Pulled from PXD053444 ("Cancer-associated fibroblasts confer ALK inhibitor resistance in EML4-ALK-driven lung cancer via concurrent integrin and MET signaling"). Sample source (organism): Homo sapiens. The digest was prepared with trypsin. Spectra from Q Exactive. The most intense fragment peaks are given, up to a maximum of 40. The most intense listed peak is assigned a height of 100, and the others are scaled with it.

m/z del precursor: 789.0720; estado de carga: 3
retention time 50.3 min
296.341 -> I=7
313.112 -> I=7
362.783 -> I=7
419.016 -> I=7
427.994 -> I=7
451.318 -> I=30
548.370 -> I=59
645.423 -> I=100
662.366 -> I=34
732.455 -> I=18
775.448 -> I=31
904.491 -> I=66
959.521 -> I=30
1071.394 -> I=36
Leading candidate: [TMTpro]-EDILENEDEQNSPPK[TMTpro] [secure, 99%]
Chemical formula: C88[13C]14H163N21[15N]4O38
Monoisotopic mass: 2364.1942 Da
Precursor error: -0.0 ppm
Matched intensity: 77%
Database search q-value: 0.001
Order not shown by the fragments: E1-I3, N6-N11
Ions assigned:
296.341 -> I=7 "?"
313.112 -> I=7 "?"
362.783 -> I=7 "?"
419.016 -> I=7 "?"
427.994 -> I=7 "?"
451.318 -> I=30 "y1"
548.370 -> I=59 "y2"
645.423 -> I=100 "y3"
662.366 -> I=34 "b3"
732.455 -> I=18 "y4"
775.448 -> I=31 "b4"
904.491 -> I=66 "b5"
959.521 -> I=30 "?"
1071.394 -> I=36 "?"